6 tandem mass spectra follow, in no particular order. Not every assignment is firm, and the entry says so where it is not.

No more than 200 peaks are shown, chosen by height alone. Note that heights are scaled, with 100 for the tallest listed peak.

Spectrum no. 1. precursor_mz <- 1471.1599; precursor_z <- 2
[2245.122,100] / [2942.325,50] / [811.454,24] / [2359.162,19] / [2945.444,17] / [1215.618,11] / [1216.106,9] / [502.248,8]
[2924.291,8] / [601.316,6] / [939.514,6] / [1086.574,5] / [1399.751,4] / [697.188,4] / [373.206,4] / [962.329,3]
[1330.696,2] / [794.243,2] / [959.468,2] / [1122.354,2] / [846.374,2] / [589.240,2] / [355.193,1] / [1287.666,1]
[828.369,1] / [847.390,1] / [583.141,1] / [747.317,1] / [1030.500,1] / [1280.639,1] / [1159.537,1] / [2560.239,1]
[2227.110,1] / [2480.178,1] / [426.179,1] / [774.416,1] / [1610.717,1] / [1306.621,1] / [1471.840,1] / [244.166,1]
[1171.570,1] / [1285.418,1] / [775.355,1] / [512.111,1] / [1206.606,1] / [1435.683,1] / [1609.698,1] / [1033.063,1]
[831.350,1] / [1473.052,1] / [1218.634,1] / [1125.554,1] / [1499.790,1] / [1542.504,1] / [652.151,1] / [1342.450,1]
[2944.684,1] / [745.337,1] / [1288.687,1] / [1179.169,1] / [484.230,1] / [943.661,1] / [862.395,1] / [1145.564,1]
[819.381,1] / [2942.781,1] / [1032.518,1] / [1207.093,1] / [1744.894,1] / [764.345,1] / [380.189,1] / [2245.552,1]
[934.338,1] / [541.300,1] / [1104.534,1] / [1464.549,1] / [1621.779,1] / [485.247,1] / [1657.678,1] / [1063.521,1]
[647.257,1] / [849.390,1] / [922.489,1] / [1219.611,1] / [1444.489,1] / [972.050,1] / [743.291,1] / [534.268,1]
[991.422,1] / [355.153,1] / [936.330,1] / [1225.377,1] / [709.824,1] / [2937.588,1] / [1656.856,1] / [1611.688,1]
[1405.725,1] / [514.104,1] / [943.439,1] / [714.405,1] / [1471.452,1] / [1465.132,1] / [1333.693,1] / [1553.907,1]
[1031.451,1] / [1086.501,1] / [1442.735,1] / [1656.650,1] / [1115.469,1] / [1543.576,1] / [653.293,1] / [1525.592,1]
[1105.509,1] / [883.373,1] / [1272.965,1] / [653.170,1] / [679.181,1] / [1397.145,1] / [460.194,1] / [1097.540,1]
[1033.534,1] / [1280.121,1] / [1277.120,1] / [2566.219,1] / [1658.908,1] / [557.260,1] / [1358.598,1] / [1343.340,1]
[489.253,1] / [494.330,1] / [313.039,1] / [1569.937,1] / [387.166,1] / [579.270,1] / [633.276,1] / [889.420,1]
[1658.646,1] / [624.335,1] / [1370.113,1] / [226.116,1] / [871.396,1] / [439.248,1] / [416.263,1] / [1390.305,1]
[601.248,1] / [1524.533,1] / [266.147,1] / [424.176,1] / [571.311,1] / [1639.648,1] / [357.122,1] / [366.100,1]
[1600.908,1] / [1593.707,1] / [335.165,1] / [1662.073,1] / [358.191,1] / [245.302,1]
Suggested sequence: C[+47.9847]C[+57.0215]AEANPPAC[+57.0215]YGTVLAEFQPLVEEPK [probable]
Labelled peaks: 226.116 is QP internal, 244.166 is y2, 266.147 is PPA internal, 355.193 is y3-H2O, 373.206 is y3, 380.189 is ANPP internal, 426.179 is PPAC[+57.0215] internal, 484.230 is y4-H2O, 502.248 is y4, 512.111 is b4, 583.141 is b5, 589.240 is PPAC[+57.0215]Y internal, 601.316 is y5, 679.181 is b6-H2O, 697.188 is b6, 714.405 is y6, 794.243 is b7, 811.454 is y7, 922.489 is y8-NH3, 934.338 is a9, 939.514 is y8, 962.329 is b9, 1086.574 is y9, 1122.354 is b10, 1171.570 is y21-NH3(2+), 1206.606 is y22-H2O(2+), 1207.093 is y22-NH3(2+), 1215.618 is y10, 1280.121 is y23(2+), 1285.418 is b11, 1306.621 is y24-H2O(2+), 1342.450 is b12, 1399.751 is y12, 1524.533 is b14-H2O, 1656.856 is y15, 2227.110 is y20-H2O, 2245.122 is y20, 2359.162 is y21

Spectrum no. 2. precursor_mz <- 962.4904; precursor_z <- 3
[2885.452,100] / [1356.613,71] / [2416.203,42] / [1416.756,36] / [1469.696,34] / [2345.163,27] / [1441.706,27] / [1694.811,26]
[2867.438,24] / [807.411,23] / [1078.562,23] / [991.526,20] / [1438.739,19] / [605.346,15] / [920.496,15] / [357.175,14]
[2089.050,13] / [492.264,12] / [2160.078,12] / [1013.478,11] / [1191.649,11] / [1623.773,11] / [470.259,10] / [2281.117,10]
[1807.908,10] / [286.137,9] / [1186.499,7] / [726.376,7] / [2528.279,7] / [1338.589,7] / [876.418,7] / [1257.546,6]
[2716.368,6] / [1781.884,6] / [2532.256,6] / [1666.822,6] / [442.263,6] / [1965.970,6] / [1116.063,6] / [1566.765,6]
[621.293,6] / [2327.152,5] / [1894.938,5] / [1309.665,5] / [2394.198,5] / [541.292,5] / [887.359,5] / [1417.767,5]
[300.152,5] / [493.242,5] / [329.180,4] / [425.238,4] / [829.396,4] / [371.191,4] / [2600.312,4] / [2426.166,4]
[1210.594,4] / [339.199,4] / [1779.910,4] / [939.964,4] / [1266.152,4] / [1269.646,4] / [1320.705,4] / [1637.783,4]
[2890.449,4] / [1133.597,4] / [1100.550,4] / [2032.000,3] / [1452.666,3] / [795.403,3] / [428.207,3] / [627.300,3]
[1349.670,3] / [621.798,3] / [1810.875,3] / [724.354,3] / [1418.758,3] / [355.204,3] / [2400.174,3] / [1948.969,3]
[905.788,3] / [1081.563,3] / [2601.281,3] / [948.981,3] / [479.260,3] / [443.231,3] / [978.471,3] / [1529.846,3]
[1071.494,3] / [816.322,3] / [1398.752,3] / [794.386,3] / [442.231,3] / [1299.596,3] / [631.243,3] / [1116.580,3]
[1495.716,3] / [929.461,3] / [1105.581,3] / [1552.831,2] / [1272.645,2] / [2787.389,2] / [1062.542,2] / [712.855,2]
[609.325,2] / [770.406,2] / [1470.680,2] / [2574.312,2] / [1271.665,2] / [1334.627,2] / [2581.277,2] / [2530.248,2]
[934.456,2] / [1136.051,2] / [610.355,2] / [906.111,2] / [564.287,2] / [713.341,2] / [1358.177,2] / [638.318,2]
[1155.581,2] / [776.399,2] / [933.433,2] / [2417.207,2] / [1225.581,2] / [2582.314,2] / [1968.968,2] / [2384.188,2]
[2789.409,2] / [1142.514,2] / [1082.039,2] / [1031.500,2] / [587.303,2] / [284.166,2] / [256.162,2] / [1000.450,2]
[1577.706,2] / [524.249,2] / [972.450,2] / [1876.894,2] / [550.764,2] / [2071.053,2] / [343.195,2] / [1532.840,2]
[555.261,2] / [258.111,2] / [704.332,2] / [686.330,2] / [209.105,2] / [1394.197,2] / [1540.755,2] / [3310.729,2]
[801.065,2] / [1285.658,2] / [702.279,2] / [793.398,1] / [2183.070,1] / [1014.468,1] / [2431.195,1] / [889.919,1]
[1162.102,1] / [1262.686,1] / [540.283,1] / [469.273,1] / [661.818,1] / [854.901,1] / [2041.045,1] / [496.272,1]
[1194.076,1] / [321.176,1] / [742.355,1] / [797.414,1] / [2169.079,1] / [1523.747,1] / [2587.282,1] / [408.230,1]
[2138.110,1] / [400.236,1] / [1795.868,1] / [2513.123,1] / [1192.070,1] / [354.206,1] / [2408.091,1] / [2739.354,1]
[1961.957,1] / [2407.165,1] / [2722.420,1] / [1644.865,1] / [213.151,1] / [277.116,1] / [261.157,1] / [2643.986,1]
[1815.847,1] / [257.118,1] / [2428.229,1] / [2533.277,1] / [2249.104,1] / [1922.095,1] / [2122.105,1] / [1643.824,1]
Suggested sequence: VADALANAAGHLDDLPGALSALSDLHAHK + a sodium ion in place of a proton (+21.982 Da) (site open) [probable]
Labelled peaks: 209.105 is HA internal, 286.137 is b3, 329.180 is a4, 343.195 is ALSA internal, 355.204 is y3, 357.175 is b4, 371.191 is ADAL internal, 442.263 is a5, 470.259 is b5, 492.264 is y4, 496.272 is y9(2+), 541.292 is b6, 605.346 is y5, 638.318 is b7-NH3, 726.376 is b8, 797.414 is b9, 807.411 is y7, 905.788 is y27(3+), 920.496 is y8, 929.461 is y28(3+), 991.526 is y9, 1031.500 is b22-NH3(2+), 1078.562 is y10, 1116.063 is y22(2+), 1191.649 is y11, 1262.686 is y12, 1338.589 is b14-H2O, 1349.670 is y27-NH3(2+), 1356.613 is b14, 1358.177 is y27(2+), 1398.752 is y14-H2O, 1416.756 is y14, 1417.767 is y14 M+1, 1418.758 is y14 M+2, 1441.706 is a15, 1452.666 is b15-NH3, 1469.696 is b15, 1529.846 is y15, 1566.765 is b16, 1623.773 is b17, 1666.822 is y16, 1694.811 is b18, 1779.910 is a19, 1781.884 is y17, 1807.908 is b19, 1876.894 is b20-H2O, 1894.938 is b20, 1948.969 is b21-NH3, 1965.970 is b21, 2032.000 is y19, 2071.053 is y20-H2O, 2089.050 is y20, 2160.078 is y21, 2281.117 is b24, 2327.152 is y23-H2O, 2345.163 is y23, 2394.198 is b25, 2416.203 is y24, 2417.207 is y24 M+1, 2582.314 is y26-H2O, 2600.312 is y26, 2739.354 is b28, 2885.452 is precursor

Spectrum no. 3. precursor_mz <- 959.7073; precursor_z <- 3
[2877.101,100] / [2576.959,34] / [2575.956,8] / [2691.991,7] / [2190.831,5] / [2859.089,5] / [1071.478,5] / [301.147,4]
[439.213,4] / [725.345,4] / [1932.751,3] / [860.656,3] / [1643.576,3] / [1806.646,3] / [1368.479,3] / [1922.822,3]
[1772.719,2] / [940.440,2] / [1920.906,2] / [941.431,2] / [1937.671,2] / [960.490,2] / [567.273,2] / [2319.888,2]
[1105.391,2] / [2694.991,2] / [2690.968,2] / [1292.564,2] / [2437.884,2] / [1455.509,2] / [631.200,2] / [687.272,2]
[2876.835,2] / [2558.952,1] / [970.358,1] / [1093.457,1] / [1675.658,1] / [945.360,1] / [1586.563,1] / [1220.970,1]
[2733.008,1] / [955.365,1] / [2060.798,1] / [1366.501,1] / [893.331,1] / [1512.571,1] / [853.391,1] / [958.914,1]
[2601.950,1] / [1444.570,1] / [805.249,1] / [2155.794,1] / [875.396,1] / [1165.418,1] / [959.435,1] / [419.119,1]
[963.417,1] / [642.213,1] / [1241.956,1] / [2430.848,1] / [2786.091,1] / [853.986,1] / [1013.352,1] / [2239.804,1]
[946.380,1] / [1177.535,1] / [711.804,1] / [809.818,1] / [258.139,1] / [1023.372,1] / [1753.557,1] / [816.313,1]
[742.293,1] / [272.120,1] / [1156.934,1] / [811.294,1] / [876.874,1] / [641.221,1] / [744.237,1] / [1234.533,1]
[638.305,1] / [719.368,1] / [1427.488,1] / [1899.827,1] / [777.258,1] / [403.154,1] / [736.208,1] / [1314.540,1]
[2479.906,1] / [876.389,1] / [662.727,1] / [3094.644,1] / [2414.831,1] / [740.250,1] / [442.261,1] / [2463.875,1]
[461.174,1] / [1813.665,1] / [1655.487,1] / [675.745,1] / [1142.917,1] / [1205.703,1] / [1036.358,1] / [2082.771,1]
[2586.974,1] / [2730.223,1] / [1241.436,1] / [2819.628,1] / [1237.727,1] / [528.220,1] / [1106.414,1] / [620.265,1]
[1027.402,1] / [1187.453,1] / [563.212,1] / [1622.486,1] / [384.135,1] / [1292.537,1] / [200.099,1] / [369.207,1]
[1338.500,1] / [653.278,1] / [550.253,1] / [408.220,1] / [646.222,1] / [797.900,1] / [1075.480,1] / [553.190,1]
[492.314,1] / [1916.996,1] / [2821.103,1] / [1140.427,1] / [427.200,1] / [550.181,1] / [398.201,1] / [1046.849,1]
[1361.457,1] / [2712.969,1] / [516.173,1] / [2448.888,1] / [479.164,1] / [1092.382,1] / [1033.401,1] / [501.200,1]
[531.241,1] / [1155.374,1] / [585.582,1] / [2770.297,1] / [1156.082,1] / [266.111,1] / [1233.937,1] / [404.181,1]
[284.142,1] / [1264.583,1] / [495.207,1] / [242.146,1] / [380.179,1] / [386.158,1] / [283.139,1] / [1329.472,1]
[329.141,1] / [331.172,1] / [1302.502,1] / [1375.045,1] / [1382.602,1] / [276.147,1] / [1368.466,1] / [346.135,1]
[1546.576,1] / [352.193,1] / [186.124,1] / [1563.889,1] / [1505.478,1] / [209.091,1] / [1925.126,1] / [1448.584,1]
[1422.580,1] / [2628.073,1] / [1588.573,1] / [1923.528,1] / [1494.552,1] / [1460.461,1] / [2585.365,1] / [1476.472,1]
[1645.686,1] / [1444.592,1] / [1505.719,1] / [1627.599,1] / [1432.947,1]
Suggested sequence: unassigned

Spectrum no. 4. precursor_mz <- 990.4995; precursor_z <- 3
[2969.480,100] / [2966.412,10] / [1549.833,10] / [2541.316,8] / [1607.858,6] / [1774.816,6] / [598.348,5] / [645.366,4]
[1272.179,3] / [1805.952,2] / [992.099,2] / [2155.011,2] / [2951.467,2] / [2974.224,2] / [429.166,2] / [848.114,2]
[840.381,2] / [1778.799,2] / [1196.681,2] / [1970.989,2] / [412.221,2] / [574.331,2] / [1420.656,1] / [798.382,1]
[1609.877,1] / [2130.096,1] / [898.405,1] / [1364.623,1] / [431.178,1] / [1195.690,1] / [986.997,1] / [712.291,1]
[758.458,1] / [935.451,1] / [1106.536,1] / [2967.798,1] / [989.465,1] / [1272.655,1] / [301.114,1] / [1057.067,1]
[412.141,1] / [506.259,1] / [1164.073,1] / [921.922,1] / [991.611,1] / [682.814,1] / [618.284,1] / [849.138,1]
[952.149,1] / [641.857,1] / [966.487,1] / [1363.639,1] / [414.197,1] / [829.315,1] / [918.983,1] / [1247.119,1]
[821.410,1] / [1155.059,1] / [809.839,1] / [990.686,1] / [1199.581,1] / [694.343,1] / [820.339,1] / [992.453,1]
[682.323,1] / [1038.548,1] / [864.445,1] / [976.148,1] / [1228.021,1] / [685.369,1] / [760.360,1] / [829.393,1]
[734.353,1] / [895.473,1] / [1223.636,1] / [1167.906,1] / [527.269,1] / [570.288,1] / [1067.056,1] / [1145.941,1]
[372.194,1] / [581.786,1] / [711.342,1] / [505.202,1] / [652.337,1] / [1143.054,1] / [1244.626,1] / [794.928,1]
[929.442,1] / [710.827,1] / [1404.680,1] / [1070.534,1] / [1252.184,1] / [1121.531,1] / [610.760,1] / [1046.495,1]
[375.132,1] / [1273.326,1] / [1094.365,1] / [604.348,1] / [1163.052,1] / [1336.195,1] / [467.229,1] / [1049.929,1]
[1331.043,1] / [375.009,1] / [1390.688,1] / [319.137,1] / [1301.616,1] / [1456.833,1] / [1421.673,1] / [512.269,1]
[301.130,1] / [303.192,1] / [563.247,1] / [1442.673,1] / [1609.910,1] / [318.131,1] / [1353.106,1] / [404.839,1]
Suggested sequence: GDAGQPGEKGPP[+15.9949]GAQGPP[+15.9949]GSP[+15.9949]GPLGIAGLTGAR [outside chance]
Labelled peaks: 301.114 is b4, 412.141 is b5-NH3, 412.221 is PGEK internal, 429.166 is b5, 574.331 is y6, 598.348 is y13(2+), 618.284 is b14(2+), 641.857 is y14(2+), 645.366 is y7, 682.323 is b15(2+), 710.827 is b16(2+), 712.291 is b8, 758.458 is y8, 794.928 is y18-H2O(2+), 840.381 is b9, 1106.536 is b25(2+), 1163.052 is b26(2+), 1195.690 is y13, 1363.639 is b15, 1390.688 is y31-NH3(2+), 1420.656 is b16, 1549.833 is y17, 1774.816 is b20, 1805.952 is y20, 2130.096 is y24, 2155.011 is b24, 2541.316 is y28, 2969.480 is precursor

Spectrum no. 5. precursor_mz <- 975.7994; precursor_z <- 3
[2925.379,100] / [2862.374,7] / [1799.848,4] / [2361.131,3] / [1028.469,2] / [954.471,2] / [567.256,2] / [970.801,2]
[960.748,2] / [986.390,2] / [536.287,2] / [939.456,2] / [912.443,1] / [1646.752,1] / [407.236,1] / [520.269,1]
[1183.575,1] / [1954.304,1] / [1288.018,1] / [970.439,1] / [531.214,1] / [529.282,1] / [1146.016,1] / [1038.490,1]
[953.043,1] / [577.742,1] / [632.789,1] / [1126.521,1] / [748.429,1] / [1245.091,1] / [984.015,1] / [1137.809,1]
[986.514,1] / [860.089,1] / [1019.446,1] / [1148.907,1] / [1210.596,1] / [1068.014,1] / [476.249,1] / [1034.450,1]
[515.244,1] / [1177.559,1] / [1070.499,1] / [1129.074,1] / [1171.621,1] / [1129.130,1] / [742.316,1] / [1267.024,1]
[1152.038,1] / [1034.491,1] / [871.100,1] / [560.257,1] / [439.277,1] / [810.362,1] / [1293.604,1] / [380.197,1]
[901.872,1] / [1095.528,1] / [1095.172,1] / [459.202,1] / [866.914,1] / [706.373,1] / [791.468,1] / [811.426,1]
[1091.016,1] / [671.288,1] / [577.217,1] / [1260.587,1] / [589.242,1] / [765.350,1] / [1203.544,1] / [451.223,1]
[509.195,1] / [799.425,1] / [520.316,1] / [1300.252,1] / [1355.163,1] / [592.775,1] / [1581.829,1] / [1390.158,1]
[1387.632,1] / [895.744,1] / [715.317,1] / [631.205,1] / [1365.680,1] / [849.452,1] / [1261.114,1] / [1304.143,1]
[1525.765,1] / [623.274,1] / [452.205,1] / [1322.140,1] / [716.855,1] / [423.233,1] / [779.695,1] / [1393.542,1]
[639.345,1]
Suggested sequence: GPEGPQGPP[+15.9949]GHVGPPGPDEC[+57.0215]EILDIIM[+15.9949]K [outside chance]
Labelled peaks: 407.236 is y3, 520.316 is y4, 623.274 is b7, 748.429 is y6, 1038.490 is y19-NH3(2+), 1126.521 is b12, 1146.016 is b23(2+), 1152.038 is y21(2+), 1203.544 is b24(2+), 1390.158 is b27(2+), 1646.752 is b18, 1799.848 is y16, 2925.379 is precursor

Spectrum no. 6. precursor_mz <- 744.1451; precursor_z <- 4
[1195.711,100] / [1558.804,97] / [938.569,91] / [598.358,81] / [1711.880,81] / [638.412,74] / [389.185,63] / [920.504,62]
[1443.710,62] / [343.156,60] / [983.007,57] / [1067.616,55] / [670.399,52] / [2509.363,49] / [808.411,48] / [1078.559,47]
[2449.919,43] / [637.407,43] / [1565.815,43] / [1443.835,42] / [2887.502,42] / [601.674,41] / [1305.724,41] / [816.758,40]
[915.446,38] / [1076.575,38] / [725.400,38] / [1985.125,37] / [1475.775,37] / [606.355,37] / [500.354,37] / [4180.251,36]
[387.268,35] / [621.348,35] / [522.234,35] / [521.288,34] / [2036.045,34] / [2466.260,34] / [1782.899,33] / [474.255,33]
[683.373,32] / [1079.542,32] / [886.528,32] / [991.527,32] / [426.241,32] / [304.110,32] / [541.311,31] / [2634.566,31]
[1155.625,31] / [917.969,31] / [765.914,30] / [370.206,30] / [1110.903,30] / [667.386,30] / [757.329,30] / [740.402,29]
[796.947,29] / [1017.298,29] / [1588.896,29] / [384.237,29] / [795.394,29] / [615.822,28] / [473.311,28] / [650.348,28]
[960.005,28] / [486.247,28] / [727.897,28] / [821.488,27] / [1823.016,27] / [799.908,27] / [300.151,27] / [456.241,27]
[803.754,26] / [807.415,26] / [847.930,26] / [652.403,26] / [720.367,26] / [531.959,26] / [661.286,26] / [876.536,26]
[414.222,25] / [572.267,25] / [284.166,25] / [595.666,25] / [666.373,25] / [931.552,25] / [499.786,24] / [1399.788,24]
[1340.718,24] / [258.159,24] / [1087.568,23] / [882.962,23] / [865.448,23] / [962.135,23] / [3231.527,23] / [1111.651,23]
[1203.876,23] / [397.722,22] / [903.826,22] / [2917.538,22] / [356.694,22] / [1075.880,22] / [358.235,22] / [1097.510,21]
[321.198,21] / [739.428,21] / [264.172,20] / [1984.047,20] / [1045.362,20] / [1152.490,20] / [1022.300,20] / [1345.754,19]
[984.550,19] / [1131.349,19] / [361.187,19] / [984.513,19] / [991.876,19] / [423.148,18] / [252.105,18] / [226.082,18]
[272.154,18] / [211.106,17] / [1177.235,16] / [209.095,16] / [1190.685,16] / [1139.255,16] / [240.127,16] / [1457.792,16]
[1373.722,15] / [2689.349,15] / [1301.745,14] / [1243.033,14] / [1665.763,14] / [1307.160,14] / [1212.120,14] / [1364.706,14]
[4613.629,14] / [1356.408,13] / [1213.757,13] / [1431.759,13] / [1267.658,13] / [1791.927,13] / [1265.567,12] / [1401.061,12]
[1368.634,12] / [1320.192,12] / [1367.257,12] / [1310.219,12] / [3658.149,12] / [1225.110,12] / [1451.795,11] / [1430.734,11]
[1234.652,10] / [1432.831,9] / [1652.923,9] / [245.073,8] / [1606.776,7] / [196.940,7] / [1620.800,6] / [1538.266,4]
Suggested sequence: KVADALANAAGHLD[-18.0106]DLPGALSALSDLHAHK [outside chance] / KVADALANAAGHLDD[-18.0106]LPGALSALSDLHAHK [outside chance]
The doubt is over which residue is modified.
Labelled peaks for the leading candidate: 284.166 is y2, 474.255 is y4-H2O, 598.358 is b6, 720.367 is y6, 807.415 is y7, 847.930 is b18-NH3(2+), 882.962 is b19-H2O(2+), 920.504 is y8, 983.007 is b21-H2O(2+), 991.527 is y9, 1078.559 is y10, 1087.568 is y22-NH3(2+), 1364.706 is y28-H2O(2+), 1711.880 is b18, 1782.899 is b19, 2036.045 is b22-H2O

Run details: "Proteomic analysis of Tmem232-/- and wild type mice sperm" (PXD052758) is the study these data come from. Taxonomy: Mus musculus. Digestion: trypsin. The instrument was timsTOF Pro. Multiply charged fragments may be listed at their singly charged m/z, since the data were charge-deconvoluted.